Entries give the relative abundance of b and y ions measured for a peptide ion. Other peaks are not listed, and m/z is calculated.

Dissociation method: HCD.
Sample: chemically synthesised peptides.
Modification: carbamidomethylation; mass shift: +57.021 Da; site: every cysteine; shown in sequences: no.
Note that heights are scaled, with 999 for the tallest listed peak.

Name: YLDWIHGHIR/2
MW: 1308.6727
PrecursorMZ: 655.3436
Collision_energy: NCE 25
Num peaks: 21
175.119 160 y1
277.155 150 b2
288.203 80 y2
310.175 110 y5(2+)
366.717 40 y6(2+)
392.182 320 b3
425.262 80 y3
459.756 350 y7(2+)
482.283 509 y4
517.270 639 y8(2+)
573.812 210 y9(2+)
578.261 200 b4
619.342 999 y5
691.345 110 b5
732.426 350 y6
828.404 160 b6
885.425 50 b7
918.506 170 y7
1022.484 50 b8
1033.533 440 y8
1135.568 80 b9

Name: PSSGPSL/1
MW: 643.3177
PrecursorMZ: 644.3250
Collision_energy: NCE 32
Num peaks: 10
185.092 250 b2
219.134 90 y2
272.124 90 b3
316.187 999 y3
329.146 380 b4
373.208 370 y4
426.198 60 b5
460.240 270 y5
513.230 140 b6
547.272 140 y6

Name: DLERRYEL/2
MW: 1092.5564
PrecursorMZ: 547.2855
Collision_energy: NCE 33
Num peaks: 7
132.102 240 y1
229.118 130 b2
335.685 130 b5(2+)
368.709 440 y5(2+)
433.230 599 y6(2+)
481.738 230 b7(2+)
489.772 999 y7(2+)

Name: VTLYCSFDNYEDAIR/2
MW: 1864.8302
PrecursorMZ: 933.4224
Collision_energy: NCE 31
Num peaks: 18
175.119 220 y1
201.123 260 b2
288.203 40 y2
314.207 90 b3
359.240 360 y3
474.267 180 y4
477.271 50 b4
603.310 190 y5
695.291 30 y11(2+)
766.373 240 y6
776.822 30 y12(2+)
880.416 549 y7
995.443 490 y8
1142.511 460 y9
1229.543 999 y10
1389.574 899 y11
1552.637 390 y12
1665.721 40 y13

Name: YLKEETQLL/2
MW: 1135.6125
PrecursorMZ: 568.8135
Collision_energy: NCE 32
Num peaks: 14
132.102 549 y1
245.186 769 y2
277.155 330 b2
382.695 110 b6(2+)
405.250 60 b3
446.724 120 b7(2+)
474.292 40 y4
534.292 170 b4
663.335 270 b5
764.383 330 b6
860.472 380 y7
892.441 999 b7
973.556 50 y8
1005.525 140 b8

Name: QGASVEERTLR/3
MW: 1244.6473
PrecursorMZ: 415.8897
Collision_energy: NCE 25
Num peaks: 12
175.119 40 y1
186.087 20 b2
257.124 10 b3
273.180 50 y4(2+)
337.701 400 y5(2+)
389.251 20 y3
402.222 889 y6(2+)
451.756 659 y7(2+)
495.272 999 y8(2+)
530.791 360 y9(2+)
536.275 20 b10(2+)
559.302 390 y10(2+)

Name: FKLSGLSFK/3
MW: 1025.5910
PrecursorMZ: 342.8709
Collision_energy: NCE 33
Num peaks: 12
147.113 999 y1
191.110 30 y3(2+)
276.171 190 b2
294.181 480 y2
381.213 789 y3
389.255 50 b3
494.297 80 y4
533.308 180 b5
551.319 90 y5
638.351 120 y6
733.424 30 b7
751.435 70 y7

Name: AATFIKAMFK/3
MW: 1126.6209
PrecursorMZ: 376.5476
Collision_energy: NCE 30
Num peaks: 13
143.081 470 b2
147.113 669 y1
244.129 40 b3
294.181 529 y2
312.681 40 y5(2+)
369.223 120 y6(2+)
425.222 270 y3
442.757 410 y7(2+)
493.281 350 y8(2+)
496.259 729 y4
624.354 999 y5
737.438 869 y6
884.506 280 y7

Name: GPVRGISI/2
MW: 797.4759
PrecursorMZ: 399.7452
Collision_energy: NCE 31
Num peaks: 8
132.102 470 y1
155.081 140 b2
219.134 739 y2
334.198 30 b7(2+)
410.251 130 b4
467.272 999 b5
580.357 619 b6
667.389 330 b7

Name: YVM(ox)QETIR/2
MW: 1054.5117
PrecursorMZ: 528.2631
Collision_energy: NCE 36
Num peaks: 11
175.119 369 y1
263.139 304 b2
288.203 109 y2
389.251 413 y3
397.197 130 y6(2+)
410.174 87 b3
446.731 22 y7(2+)
518.293 434 y4
646.352 999 y5
793.387 739 y6
892.456 87 y7

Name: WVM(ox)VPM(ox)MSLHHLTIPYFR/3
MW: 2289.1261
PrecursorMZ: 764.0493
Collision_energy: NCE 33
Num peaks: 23
175.119 284 y1
243.129 242 y3(2+)
286.155 400 b2
322.187 32 y2
433.190 768 b3
485.251 63 y3
523.793 126 y8(2+)
532.259 95 b4
582.303 778 y4
592.322 95 y9(2+)
648.864 21 y10(2+)
692.380 53 y11(2+)
695.388 147 y5
757.900 126 y12(2+)
796.435 452 y6
831.418 84 y13(2+)
879.945 999 y14(2+)
909.519 379 y7
929.479 158 y15(2+)
1002.996 95 y16(2+)
1046.578 494 y8
1183.637 242 y9
1383.753 53 y11